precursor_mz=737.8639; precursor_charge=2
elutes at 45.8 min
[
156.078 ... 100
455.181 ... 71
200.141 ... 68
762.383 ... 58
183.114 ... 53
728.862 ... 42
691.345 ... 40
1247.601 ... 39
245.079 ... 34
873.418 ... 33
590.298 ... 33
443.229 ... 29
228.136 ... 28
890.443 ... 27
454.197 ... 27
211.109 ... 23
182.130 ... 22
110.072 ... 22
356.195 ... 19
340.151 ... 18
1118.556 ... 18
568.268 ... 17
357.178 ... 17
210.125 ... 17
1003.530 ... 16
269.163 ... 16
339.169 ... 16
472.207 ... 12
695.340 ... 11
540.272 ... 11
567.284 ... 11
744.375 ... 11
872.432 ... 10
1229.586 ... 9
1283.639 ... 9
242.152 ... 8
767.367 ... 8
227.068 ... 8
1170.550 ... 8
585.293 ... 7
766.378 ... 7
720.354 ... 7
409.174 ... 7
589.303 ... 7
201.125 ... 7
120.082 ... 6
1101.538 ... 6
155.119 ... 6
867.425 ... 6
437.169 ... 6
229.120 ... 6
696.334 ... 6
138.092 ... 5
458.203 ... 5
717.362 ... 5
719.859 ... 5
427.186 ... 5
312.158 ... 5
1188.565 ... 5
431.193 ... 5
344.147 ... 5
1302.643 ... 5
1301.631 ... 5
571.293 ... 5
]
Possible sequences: {"QVEDLQATFSSIH": 0.99}
Modifications: none
Elemental formula: C64H99N17O23
Calculated monoisotopic mass: 1473.7100 Da
Error: +2.2 ppm
Order not fixed by the main ion series: Q1-V2
Fragment matches:
110.072: imm. H
120.082: imm. F
156.078: y1
183.114: internal SI-H2O
200.141: a2
201.125: internal SI
210.125: b2-H2O
211.109: b2-NH3
227.068: internal ED-H2O
228.136: b2
229.120: internal VE
242.152: internal LQ
245.079: internal ED
269.163: y2
339.169: b3-H2O
340.151: b3-NH3
344.147: internal VED
356.195: y3
357.178: b3
443.229: y4
454.197: b4-H2O
455.181: b4-NH3
472.207: b4
567.284: b5-H2O
568.268: b5-NH3
585.293: b5
590.298: y5
691.345: y6
695.340: b6-H2O
728.862: precursor-H2O++
744.375: y7-H2O
762.383: y7
766.378: b7-H2O
767.367: b7-NH3
867.425: b8-H2O
872.432: y8-H2O
873.418: y8-NH3
890.443: y8
1003.530: y9
1101.538: b10-H2O
1118.556: y10
1188.565: b11-H2O
1229.586: y11-H2O
1247.601: y11
1302.643: b12-NH3

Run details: The sample comes from Homo sapiens. The experiment used HCD for fragmentation.